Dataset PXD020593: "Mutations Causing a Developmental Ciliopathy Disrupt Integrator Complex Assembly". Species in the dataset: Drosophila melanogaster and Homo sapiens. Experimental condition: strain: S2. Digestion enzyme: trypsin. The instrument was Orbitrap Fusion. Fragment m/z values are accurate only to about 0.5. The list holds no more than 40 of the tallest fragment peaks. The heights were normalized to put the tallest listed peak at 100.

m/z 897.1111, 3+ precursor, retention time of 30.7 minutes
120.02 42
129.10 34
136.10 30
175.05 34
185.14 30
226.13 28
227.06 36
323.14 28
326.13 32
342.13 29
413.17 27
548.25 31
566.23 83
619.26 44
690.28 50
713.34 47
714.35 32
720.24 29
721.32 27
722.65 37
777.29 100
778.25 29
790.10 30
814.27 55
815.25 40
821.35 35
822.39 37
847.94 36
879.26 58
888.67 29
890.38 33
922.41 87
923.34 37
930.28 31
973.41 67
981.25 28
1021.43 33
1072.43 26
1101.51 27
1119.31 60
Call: ALEDLESAEAINPDEAVTTTAPLYR (confidence 0.90)
Modifications: none | Chemical formula: C116H185N29O44 | Calculated mass: 2688.3130 Da | Precursor mass error: -0.6 ppm | Bonds covered: 9 of 24 | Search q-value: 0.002 | Neutral mass: 2688.311 Da
Assignments:
136.10  imm(Y)
175.05  y1
185.14  b2
226.13  y3^2+
548.25  y4
619.26  y5
720.24  y6
821.35  y7
922.41  y8
923.34  y8 M+1
1021.43  y9